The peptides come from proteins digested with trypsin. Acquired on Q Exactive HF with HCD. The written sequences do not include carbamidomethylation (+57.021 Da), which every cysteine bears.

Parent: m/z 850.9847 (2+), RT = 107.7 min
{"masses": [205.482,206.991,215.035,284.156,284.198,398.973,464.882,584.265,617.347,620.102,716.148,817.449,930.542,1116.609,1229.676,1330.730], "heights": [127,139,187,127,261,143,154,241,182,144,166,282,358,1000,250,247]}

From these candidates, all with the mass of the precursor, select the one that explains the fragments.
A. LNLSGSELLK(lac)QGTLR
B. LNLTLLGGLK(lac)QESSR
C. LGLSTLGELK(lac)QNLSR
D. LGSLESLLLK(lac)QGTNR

The answer is LGLSTLGELK(lac)QNLSR, option C.

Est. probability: 90%
Marked peaks: b3 (284.198), y5 (617.347), y6 (817.449), y7 (930.542), y9 (1116.609), y10 (1229.676), y11 (1330.730)